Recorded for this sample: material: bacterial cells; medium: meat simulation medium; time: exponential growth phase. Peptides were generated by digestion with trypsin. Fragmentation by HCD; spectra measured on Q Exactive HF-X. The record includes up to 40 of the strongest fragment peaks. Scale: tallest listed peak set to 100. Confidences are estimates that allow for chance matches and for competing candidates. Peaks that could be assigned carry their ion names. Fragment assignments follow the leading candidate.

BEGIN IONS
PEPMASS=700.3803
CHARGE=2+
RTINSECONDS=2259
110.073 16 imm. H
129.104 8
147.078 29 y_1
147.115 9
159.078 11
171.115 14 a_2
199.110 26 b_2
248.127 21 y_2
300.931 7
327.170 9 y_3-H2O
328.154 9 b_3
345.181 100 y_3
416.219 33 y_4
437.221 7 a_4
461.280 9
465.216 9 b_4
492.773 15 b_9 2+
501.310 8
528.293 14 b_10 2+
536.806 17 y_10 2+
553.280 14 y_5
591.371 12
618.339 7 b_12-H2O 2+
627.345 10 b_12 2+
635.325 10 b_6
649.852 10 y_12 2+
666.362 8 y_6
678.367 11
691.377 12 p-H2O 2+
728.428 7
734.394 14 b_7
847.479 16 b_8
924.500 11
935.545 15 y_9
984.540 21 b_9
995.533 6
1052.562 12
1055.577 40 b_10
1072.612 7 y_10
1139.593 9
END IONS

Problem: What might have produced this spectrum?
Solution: TPEHGLVLHAPTQ, probability 99%